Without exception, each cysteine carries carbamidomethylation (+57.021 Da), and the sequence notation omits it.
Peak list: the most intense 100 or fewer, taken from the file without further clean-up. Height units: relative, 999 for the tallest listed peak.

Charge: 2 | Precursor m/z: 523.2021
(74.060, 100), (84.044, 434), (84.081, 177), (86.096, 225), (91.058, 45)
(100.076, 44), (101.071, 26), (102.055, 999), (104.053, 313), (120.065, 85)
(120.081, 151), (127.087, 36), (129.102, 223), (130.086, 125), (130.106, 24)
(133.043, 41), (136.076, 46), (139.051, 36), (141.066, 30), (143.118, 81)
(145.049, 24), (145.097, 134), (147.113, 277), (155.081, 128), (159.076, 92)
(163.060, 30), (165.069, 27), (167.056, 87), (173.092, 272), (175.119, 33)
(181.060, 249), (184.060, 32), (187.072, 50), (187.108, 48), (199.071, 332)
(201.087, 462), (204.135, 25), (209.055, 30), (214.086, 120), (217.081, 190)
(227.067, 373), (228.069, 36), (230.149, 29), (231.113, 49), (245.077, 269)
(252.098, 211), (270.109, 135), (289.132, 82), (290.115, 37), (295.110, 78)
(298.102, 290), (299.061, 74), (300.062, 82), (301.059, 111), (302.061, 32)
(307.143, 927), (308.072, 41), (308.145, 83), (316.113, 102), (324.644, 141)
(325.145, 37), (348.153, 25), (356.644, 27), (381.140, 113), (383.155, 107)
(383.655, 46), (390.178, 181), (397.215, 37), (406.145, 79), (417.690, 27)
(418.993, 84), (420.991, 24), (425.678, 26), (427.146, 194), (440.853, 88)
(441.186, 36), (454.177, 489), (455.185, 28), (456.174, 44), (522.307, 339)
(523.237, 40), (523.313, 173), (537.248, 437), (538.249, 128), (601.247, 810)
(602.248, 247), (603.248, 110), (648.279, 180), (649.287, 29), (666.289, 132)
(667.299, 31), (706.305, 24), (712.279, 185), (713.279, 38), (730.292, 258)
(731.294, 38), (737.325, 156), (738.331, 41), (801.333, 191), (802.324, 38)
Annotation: 147.113 [y_1]; 307.143 [y_2]; 454.177 [y_3]; 601.247 [y_4]; 730.292 [y_5]; 801.333 [y_6]; 245.077 [b_2]; 316.113 [b_3]; 129.102 [y_1-H2O]; 130.086 [y_1-NH3]; 289.132 [y_2-H2O]; 290.115 [y_2-NH3]; 390.178 [y_3-CH4SO]; 537.248 [y_4-CH4SO]; 666.289 [y_5-CH4SO]; 712.279 [y_5-H2O]; 356.644 [y_5-H2O(2+)]; 737.325 [y_6-CH4SO]; 227.067 [b_2-H2O]; 298.102 [b_3-H2O]; 427.146 [b_4-H2O]; 102.055 [a_1]; 217.081 [a_2]; 159.076 [int(DA-CO)]; 173.092 [int(AE-CO)]; 187.072 [int(DA)]; 201.087 [int(AE)]; 295.110 [int(FM[Oxidation])]; 308.072 [int(M[Oxidation]C)]; 348.153 [int(AEF)]; 84.044 [imm. E-H2O]; 84.081 [imm. K-NH3]; 104.053 [imm. M]; 120.081 [imm. F]; 133.043 [imm. C(cam)]; 130.106 [y_1-H2O M+1]; 228.069 [b_2-H2O M+1]; 308.145 [y_2 M+1]; 538.249 [y_4-CH4SO M+1]; 602.248 [y_4 M+1]; 603.248 [y_4 M+2]; 667.299 [y_5-CH4SO M+1]; 713.279 [y_5-H2O M+1]; 731.294 [y_5 M+1]; 738.331 [y_6-CH4SO M+1]
Proposed sequence: EDAEFM[Oxidation]CK (confident)
Formula: C42H64N10O17S2 | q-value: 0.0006 | Species: Helicobacter pylori

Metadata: Proteins were proteolysed with trypsin.